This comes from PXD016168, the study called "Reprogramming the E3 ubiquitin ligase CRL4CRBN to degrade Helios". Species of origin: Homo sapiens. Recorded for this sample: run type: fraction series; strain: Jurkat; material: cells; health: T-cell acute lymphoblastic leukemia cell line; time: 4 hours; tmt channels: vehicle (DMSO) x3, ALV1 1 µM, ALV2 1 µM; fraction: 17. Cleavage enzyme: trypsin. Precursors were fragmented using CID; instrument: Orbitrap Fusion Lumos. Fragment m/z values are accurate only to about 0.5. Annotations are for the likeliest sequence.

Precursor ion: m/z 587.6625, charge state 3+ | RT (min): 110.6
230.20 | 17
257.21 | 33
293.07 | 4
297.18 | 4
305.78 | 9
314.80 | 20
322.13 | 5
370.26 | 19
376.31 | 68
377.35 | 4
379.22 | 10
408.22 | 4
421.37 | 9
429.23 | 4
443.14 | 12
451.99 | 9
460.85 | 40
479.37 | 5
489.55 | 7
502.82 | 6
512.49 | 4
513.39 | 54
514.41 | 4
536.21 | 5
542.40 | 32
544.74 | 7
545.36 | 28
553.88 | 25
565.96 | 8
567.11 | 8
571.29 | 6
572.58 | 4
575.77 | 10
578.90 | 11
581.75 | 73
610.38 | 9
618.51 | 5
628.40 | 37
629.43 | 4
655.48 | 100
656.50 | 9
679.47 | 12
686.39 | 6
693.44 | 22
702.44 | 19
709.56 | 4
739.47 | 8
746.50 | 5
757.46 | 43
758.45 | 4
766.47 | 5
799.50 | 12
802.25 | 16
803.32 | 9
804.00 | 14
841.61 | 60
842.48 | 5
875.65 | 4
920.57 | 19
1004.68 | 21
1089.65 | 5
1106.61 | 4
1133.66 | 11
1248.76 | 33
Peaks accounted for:
376.31: y1
513.39: y2
257.21: y2²⁺
628.40: y3
314.80: y3²⁺
757.46: y4
379.22: y4²⁺
920.57: y5
460.85: y5²⁺
1106.61: y6
553.88: y6²⁺
709.56: y9²⁺
542.40: b3
655.48: b4
841.61: b5
421.37: b5²⁺
1004.68: b6
502.82: b6²⁺
1133.66: b7
1248.76: b8
693.44: b9²⁺
739.47: y4-H2O
451.99: y5-H2O²⁺
1089.65: y6-NH3
610.38: y7²⁺ or y3-H2O
581.75: precursor-H2O³⁺
377.35: y1 13C
629.43: y3 13C
656.50: b4 13C
758.45: y4 13C
842.48: b5 13C
Proposed peptide: [+229.1629]-NVVIWYEDHK[+229.1629] (very strong)
Elemental formula: C77[13C]8H127N17[15N]2O21; Precursor error: -0.4 ppm; Explained intensity: 73%; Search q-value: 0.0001; From protein: Zinc finger protein 653 (ZNF653, Q96CK0); Protein positions: 125-134; Taxon: Homo sapiens; Order not fixed by the main ion series: none